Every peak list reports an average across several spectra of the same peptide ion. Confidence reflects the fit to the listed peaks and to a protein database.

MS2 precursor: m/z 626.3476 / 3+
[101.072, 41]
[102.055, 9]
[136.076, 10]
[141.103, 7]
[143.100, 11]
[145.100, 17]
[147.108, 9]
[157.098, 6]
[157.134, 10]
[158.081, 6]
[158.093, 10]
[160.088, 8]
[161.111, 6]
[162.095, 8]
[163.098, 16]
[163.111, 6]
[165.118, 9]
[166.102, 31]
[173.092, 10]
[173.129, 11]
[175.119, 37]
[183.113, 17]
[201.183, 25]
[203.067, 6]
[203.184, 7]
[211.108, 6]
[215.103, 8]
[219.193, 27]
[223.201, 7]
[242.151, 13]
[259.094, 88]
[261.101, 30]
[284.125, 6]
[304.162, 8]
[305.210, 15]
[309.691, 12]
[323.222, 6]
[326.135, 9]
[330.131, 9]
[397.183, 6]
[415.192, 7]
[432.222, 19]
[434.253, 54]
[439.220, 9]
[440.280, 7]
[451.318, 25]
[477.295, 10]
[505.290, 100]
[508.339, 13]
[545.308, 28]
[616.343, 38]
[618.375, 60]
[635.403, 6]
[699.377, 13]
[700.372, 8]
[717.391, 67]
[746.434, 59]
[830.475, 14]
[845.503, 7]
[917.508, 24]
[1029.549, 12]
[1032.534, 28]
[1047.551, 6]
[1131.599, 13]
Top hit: [iTRAQ8plex]-EALQVDSLTAIQER
Confidence: 0.99
Modified residues: an iTRAQ 8-plex tag on the N-terminus
Monoisotopic mass: 1876.0209 Da
Share of listed intensity explained: 61%
Bonds covered: 13 of 13
Interpreted peaks: imm Q = 101.07; imm E = 102.06; int TA-CO = 145.10; y_1-NH3 = 158.09; int TA = 173.09; y_1 = 175.12; int DS = 203.07; int VD = 215.10; int LQ = 242.15; y_2 = 304.16; intact tag = 305.21; y_3-NH3 = 415.19; y_3 = 432.22; b_1 = 434.25; a_2 = 477.30; b_2 = 505.29; y_4 = 545.31; y_5 = 616.34; b_3 = 618.38; y_6-H2O = 699.38; y_6-NH3 = 700.37; y_6 = 717.39; b_4 = 746.43; y_7 = 830.48; b_5 = 845.50; y_8 = 917.51; b_7-H2O = 1029.55; y_9 = 1032.53; b_7 = 1047.55; y_10 = 1131.60

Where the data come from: The sample was taken from Escherichia coli. Peptide fragmentation: HCD.